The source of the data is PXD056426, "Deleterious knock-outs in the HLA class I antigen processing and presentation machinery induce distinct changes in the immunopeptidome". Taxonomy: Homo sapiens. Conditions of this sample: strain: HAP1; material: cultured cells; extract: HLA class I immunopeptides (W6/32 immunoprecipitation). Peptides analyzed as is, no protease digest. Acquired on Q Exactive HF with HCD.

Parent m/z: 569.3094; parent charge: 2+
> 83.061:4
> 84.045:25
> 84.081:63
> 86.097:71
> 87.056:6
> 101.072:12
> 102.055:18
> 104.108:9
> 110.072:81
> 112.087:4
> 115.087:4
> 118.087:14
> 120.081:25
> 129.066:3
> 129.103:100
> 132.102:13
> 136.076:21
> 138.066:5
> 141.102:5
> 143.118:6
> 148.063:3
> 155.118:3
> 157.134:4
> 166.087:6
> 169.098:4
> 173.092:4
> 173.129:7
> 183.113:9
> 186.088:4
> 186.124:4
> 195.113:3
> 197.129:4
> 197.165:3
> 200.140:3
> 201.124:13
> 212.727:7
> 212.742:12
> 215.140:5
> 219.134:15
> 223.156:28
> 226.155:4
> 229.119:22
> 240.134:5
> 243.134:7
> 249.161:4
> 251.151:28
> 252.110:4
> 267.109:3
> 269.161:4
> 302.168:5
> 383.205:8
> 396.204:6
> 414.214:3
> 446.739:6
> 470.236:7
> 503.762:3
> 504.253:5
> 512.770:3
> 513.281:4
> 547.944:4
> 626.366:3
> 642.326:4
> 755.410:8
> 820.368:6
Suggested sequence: HLYVLEHNL
Chance of being right: 99%
Molecular formula: C53H80N14O14
Calculated mass: 1136.5978 Da
Precursor error: +5.6 ppm
Protein: Mediator of RNA polymerase II transcription subunit 17 (MED17, Q9NVC6)
Protein positions: 367-375
Taxon: Homo sapiens
Observed mass: 1136.604 Da
Order taken from the database: H1-L2
Annotation: 110.072 (immonium H) | 86.097 (immonium L/I) | 251.151 (b2) | 223.156 (a2) | 84.045 (immonium E-H2O) | 229.119 (y2-NH3) | 136.076 (immonium Y) | 102.055 (immonium E) | 132.102 (y1) | 755.410 (b6) | 383.205 (y3) | 446.739 (b7++) | 396.204 (b3-H2O) | 87.056 (immonium N) | 513.281 (b4) | 414.214 (b3) | 626.366 (b5) | 503.762 (b8++)